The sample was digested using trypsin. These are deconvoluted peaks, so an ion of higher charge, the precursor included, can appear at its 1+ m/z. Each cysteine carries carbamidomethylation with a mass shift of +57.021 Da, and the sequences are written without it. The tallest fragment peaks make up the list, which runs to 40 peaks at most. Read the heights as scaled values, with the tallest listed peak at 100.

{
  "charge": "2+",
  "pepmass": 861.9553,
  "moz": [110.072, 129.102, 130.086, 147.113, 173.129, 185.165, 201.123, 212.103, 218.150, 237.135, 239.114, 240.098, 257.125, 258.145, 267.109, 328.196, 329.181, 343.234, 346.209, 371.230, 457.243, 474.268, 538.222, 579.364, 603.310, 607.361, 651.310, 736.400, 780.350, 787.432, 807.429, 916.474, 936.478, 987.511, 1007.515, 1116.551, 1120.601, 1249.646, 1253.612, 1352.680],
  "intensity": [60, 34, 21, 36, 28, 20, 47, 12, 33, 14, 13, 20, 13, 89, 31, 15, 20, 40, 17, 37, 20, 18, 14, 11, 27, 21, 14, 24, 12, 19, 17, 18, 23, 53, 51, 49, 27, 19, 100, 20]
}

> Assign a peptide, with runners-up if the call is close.
SLGLVHEAEAIEQQAK (0.99)

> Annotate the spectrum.
110.072: immonium H
129.102: y1-H2O
130.086: y1-NH3
147.113: y1
173.129: a2
201.123: b2
218.150: y2
237.135: int VH
239.114: int HE-CO
257.125: int QQ
258.145: b3
267.109: int HE
328.196: y3-H2O
329.181: y3-NH3
343.234: a4
346.209: y3
371.230: b4
457.243: y4-NH3
474.268: y4
579.364: a6
603.310: y5
607.361: b6
736.400: b7
787.432: y7
807.429: b8
916.474: y8
936.478: b9
987.511: y9
1007.515: b10
1116.551: y10
1120.601: b11
1249.646: b12
1253.612: y11
1352.680: y12

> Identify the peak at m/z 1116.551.
The peak at m/z 1116.551 comes from y10, that is, the last 10 residues (EAEAIEQQAK), charge 1+.